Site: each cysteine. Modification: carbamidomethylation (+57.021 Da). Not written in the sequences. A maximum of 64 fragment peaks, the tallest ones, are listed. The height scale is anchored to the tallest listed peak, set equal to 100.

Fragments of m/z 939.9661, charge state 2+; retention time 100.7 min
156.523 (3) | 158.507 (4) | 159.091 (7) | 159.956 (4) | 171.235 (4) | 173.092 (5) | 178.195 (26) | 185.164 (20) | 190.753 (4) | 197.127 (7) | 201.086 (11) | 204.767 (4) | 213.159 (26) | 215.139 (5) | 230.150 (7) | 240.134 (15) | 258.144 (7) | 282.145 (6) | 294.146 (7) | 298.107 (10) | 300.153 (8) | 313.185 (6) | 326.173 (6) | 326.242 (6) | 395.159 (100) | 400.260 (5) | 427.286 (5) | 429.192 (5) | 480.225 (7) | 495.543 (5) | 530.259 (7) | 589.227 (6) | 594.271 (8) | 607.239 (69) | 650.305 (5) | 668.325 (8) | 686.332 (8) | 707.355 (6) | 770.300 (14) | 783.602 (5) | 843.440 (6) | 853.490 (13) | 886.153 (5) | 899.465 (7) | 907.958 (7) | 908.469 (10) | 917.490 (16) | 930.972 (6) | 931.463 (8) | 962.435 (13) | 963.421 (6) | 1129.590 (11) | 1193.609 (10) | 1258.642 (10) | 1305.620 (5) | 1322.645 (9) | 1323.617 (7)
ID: EAVEKEFEPLLNWM[Oxidation]K
Match confidence: very high, 99%
Mods: oxidation on M14; Mass error: -3.0 ppm; Explained intensity: 31%; Protein match: Endoplasmin (HSP90B1, P14625); Residues: 609-623; Neutral mass: 1877.918 Da; Order not shown by the fragments: E1-A2, F7-E8, M14-K15
Peak labels: 159.09 is immonium W; 173.09 is a2; 201.09 is b2; 230.15 is y2-CH4SO; 282.15 is b3-H2O; 294.15 is y2; 300.15 is b3; 429.19 is b4; 480.23 is y3; 530.26 is b9^2+; 594.27 is y4; 668.33 is b6-H2O; 686.33 is b6; 707.36 is y5; 853.49 is y7-CH4SO; 917.49 is y7; 930.97 is prec-H2O^2+; 931.46 is prec-NH3^2+; 962.44 is b8; 1193.61 is y9; 1258.64 is y10-CH4SO; 1305.62 is y10-NH3; 1322.65 is y10

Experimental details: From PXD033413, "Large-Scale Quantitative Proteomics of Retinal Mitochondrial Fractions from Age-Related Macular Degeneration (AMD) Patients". The sample was prepared from Homo sapiens. Experimental condition: material: retinal pigment epithelium, organelle-enriched fraction; clinical group: early AMD (Minnesota Grading System stage 2). The digestion used trypsin. The measurements were made on Orbitrap Fusion Lumos.